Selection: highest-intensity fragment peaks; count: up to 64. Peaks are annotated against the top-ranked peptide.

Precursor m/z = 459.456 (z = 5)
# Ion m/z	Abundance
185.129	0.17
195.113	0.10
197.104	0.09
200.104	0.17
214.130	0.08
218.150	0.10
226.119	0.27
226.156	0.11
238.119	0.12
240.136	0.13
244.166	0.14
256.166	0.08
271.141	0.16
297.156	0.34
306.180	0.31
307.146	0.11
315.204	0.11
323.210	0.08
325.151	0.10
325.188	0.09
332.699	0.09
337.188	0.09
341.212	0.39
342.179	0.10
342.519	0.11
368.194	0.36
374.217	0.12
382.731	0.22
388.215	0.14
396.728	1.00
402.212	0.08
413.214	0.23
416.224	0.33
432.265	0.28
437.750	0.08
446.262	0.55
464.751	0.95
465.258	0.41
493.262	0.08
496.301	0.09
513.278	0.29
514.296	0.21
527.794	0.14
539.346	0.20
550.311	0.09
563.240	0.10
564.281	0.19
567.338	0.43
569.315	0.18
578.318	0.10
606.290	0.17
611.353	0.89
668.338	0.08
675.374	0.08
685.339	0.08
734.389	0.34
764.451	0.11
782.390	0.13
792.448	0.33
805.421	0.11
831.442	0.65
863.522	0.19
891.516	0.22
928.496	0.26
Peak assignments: b7^2 at 396.728; y8^2 at 464.751; y7 at 831.442; b8^2 at 446.262; b5 at 567.338; internal APQ at 297.156; y6 at 734.389; y7^2 at 416.224; b7 at 792.448; y9^2 at 513.278; internal PQ at 226.119; y8 at 928.496; b8 at 891.516; a5 at 539.346; a8 at 863.522; b10-H2O^2 at 569.315; y5 at 606.290; b9^2 at 527.794; b7-NH3^2 at 388.215; y9^3 at 342.519; internal PK at 226.156; a7 at 764.451; internal PP at 195.113; b10^2 at 578.318; y2 at 218.150; b5-NH3 at 550.311; internal PQV at 325.188; b4 at 496.301; b2-NH3 at 197.104; b6^2 at 332.699; internal PKEQMA at 685.339; b8-NH3^2 at 437.750; b2 at 214.130; internal PPK at 323.210
Likeliest peptide: GRPK[Carbamidomethyl]APQVYTIPPPKEQMAK
How sure: moderate, 70%
Alternative assignments: another sequence or form (very weak, 30%)
Precursor neutral mass: 2292.244 Da

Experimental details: Peptides were produced with trypsin as the protease. Fragmentation was carried out by HCD, with Q Exactive as the instrument.